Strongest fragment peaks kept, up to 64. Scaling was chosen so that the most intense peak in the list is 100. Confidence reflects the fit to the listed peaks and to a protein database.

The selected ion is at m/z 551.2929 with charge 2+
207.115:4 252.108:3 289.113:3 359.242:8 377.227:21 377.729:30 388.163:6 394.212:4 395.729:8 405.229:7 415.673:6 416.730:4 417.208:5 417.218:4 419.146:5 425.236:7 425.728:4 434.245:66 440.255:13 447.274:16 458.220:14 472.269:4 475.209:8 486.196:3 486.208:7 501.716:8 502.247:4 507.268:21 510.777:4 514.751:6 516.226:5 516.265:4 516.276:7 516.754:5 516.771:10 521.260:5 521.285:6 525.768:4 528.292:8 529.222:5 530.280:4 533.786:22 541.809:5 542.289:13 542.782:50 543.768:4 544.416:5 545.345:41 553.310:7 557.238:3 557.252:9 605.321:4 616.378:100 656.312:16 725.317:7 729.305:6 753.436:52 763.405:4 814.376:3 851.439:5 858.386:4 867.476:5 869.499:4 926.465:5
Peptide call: AYNHAVSLAR
ID confidence: firm
Also possible: none
Formula: C48H76N16O14 | Calculated mass: 1100.5727 Da | Intensity explained: 58% | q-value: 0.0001 | Source protein: Fc gamma binding protein (FCGBP, A0AAA9SGY6) | Precursor neutral mass: 1100.571 Da | Order not fixed by the main ion series: A1-Y2, L8-R10
Fragment ions:
207.115 4 a2
252.108 3 int. NH
289.113 3 ?
359.242 8 y3
377.227 21 y7(2+)
377.729 30 ?
388.163 6 ?
394.212 4 ?
395.729 8 ?
405.229 7 ?
415.673 6 ?
416.730 4 ?
417.208 5 ?
417.218 4 ?
419.146 5 ?
425.236 7 y8-18(2+)
425.728 4 y8-17(2+)
434.245 66 y8(2+)
440.255 13 ?
447.274 16 ?
458.220 14 ?
472.269 4 ?
475.209 8 ?
486.196 3 ?
486.208 7 b4
501.716 8 ?
502.247 4 ?
507.268 21 y9-17(2+)
510.777 4 ?
514.751 6 ?
516.226 5 ?
516.265 4 ?
516.276 7 ?
516.754 5 ?
516.771 10 ?
521.260 5 ?
521.285 6 ?
525.768 4 ?
528.292 8 ?
529.222 5 ?
530.280 4 ?
533.786 22 ?
541.809 5 ?
542.289 13 precursor-18(2+)
542.782 50 precursor-17(2+)
543.768 4 ?
544.416 5 ?
545.345 41 y5
553.310 7 ?
557.238 3 ?
557.252 9 b5
605.321 4 ?
616.378 100 y6
656.312 16 b6
725.317 7 ?
729.305 6 ?
753.436 52 y7
763.405 4 ?
814.376 3 ?
851.439 5 ?
858.386 4 ?
867.476 5 y8
869.499 4 ?
926.465 5 ?

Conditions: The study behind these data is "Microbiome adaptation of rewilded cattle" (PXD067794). Sample: Bos taurus. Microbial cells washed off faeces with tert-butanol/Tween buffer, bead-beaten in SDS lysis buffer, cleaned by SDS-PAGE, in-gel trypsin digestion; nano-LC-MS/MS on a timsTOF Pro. Experimental condition: material: feces; setting: rewilded free-ranging herd, forest and coastal foraging; extract: microbial cell protein, in-gel tryptic digest. Cleavage enzyme: trypsin. Source instrument: timsTOF Pro.